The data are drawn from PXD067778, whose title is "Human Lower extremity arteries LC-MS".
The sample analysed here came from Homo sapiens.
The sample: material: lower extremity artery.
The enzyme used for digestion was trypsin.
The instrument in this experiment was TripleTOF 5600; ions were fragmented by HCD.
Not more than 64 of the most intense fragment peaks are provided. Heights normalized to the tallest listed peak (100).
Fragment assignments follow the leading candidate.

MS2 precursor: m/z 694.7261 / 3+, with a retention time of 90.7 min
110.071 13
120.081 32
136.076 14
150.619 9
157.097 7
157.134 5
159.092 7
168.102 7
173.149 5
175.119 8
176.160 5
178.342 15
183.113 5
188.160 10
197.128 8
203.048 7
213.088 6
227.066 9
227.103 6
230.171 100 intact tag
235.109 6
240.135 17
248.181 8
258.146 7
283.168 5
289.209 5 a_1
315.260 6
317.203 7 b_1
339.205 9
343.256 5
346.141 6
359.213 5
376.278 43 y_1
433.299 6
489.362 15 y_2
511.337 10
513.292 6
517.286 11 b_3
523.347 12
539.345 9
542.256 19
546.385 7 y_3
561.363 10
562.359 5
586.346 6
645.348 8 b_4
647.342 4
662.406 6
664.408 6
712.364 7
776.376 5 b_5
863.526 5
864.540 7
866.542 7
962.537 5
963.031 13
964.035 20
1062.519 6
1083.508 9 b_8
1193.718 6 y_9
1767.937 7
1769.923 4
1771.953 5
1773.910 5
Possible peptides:
1) (tmt)-SAEQMIGDIINLGLK(tmt) with a sodium ion in place of a proton (+21.982 Da); the site is not settled | good, 90%
From protein: Synemin (SYNM, O15061)
Position in protein: 721-735
Neutral mass: 2081.156 Da